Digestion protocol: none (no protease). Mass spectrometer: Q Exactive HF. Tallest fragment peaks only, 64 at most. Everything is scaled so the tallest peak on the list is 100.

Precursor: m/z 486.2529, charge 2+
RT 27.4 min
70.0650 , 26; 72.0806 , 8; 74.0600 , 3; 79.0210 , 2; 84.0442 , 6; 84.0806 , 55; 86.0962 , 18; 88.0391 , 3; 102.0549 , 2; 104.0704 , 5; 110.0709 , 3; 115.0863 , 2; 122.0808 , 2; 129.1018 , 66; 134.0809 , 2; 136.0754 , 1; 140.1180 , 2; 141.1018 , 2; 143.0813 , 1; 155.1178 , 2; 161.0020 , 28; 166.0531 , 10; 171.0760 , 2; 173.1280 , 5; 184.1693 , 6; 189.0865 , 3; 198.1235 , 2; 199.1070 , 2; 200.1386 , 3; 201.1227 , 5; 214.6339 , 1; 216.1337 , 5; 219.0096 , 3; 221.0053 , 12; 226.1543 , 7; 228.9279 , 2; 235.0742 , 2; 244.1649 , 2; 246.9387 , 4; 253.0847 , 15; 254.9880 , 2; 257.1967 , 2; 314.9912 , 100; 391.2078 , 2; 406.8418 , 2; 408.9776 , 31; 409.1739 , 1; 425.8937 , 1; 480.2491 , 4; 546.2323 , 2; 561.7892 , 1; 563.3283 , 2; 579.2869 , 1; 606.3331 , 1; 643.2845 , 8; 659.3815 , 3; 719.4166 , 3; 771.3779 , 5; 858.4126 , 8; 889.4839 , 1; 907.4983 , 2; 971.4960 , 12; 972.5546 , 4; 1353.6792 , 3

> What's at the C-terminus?
Methionine, written M.

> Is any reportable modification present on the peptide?
Yes, it has oxidation on M9.

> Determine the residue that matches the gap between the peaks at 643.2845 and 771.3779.
Here the gap is 128.0934, a match for lysine (K) with its residue mass of 128.0950.

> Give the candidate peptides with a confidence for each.
1. LSKPHGVSM[Oxidation] [99%]

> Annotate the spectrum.
70.0650 imm. P | 72.0806 imm. V | 84.0806 imm. K-NH3 | 86.0962 imm. L/I | 102.0549 y1-CH4SO | 110.0709 imm. H | 166.0531 y1 | 173.1280 a2 | 189.0865 y2-CH4SO | 201.1227 b2 | 235.0742 y2-H2O | 253.0847 y2 | 391.2078 int. PHGV | 409.1739 y4 | 546.2323 y5 | 563.3283 b5 | 579.2869 y6-CH4SO | 643.2845 y6 | 719.4166 b7 | 771.3779 y7 | 858.4126 y8 | 971.4960 precursor

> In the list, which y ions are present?
y1, y2, y4, y5, y6, y7 and y8.

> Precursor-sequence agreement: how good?
m/z calculated: 486.2526. Resulting error: +0.7 ppm.

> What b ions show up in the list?
b2, b5 and b7.